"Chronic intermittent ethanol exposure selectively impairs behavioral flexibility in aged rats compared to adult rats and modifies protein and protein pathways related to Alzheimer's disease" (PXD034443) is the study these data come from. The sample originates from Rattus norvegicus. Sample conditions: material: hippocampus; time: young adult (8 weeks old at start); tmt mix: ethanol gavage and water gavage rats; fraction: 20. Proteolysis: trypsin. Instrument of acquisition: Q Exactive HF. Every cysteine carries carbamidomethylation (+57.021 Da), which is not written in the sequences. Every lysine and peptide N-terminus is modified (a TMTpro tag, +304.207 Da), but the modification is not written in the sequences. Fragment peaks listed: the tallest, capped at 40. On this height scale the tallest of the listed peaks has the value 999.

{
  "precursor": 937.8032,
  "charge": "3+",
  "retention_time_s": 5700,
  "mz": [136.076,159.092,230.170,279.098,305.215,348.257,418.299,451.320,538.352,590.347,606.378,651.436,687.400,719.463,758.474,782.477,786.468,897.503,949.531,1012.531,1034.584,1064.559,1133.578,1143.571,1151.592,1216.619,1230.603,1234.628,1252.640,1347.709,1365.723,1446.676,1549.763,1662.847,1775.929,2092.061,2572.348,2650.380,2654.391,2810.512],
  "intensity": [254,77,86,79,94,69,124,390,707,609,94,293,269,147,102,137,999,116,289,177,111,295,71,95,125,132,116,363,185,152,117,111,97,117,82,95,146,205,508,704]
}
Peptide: LGDPVYDSTISESMDDMLSK (prob. 99%)
Modified residues: only the fixed ones
Theoretical neutral mass: 2810.3851 Da
Mass error: +0.9 ppm
Bonds covered: 17 of 19
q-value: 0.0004
Protein: Glutathione hydrolase 7 (Ggt7, Q99MZ4)
Residues: 422-441
Measured neutral mass: 2810.388 Da
Order not fixed by the main ion series: G2-D3, S11-E12
Ions assigned: [(786.468, "b(5)"), (538.352, "y(2)"), (590.347, "b(3)"), (451.320, "y(1)"), (1234.628, "b(9)-H2O"), (1064.559, "b(7)"), (651.436, "y(3)"), (949.531, "b(6)"), (687.400, "b(4)"), (136.076, "imm Y"), (1252.640, "b(9)"), (1012.531, "y(6)"), (1347.709, "b(10)-H2O"), (782.477, "y(4)"), (1151.592, "b(8)"), (418.299, "b(1)"), (1365.723, "b(10)"), (1230.603, "y(8)"), (897.503, "y(5)"), (1446.676, "y(10)"), (758.474, "a(5)"), (1143.571, "y(7)"), (305.215, "whole tag"), (279.098, "int(YD)"), (1133.578, "b(8)-H2O")]